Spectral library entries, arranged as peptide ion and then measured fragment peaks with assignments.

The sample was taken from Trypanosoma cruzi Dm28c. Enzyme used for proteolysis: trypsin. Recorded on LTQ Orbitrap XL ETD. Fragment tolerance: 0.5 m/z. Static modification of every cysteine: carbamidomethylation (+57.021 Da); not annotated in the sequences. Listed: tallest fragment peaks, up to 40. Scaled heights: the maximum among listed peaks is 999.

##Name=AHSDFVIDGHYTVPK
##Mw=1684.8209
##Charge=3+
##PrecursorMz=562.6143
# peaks
739.50:999 "y13^2"
401.36:426 "y7^2"
244.05:377 "y2"
712.97:373 "b13-H2O^2"
695.87:344 "y12^2"
663.47:302 "b12-H2O^2"
458.96:279 "y8^2"
657.04:272
752.34:248
916.34:232 "y8"
607.33:223 "y5"
633.09:214
517.35:209
533.44:197
502.27:195
672.50:192 "b12^2"
510.22:189
532.49:189
704.46:187
638.50:183 "y11^2"
599.13:181
649.37:170
209.05:169 "b2"
518.36:167
373.20:161
740.36:160
665.40:159
721.65:155 "b13^2"
730.60:147
654.50:146
645.99:146
372.39:140
801.36:139 "y7"
531.38:138 "b10-H2O^2"
527.16:135
504.37:130
526.53:128
515.32:124 "y9^2"
505.31:122
639.37:120
Confidence: confident, 99%

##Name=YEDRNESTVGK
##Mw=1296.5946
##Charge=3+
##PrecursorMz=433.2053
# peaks
503.38:999 "y9^2"
567.91:599 "y10^2"
320.86:298
558.97:246 "y10-H2O^2"
322.90:209
404.30:206 "y4 or b6^2"
265.11:159 "a2"
491.35:152 "y5"
494.49:136 "y9-H2O^2"
359.22:130
504.30:114
293.12:113 "b2"
387.05:109
210.92:89
620.33:81 "y6"
405.28:80
136.10:78
445.73:70 "y8^2"
406.33:64
394.35:63
373.24:62
398.36:62
390.29:61
388.26:60
397.21:54
202.10:54
403.35:54
395.40:51
549.89:51
208.89:51
345.05:50
318.91:48
407.52:47
485.84:46
590.29:45
378.44:44
492.33:44 "y5 isotope"
389.39:43
350.36:42
718.33:41
Confidence: confident, 99%

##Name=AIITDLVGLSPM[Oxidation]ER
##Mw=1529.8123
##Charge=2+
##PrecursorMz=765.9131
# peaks
635.29:999 "y5"
805.37:563 "y7"
896.55:515 "b9"
548.25:468 "y4"
983.53:287 "b10"
726.41:229 "b7"
897.53:182 "b9 isotope"
904.46:166 "y8"
636.26:148 "y5 isotope"
783.43:138 "b8"
684.39:129
806.39:118 "y7 isotope"
613.36:115
627.38:97 "b6"
708.50:84 "b7-H2O"
965.47:82 "b10-H2O"
984.52:81 "b10 isotope"
484.25:78
878.45:70 "b9-H2O"
514.31:59 "b5"
853.43:59
728.59:57
549.29:56 "y4 isotope"
787.34:55 "y7-H2O"
910.71:53
733.34:46
720.44:46
730.34:45
727.39:44 "b7 isotope"
738.56:44
652.41:41
905.62:41 "y8 isotope"
571.29:40
870.50:40
1233.56:40 "y11"
852.45:40
725.37:38
670.38:37
665.04:35
681.43:33
Confidence: confident, 99%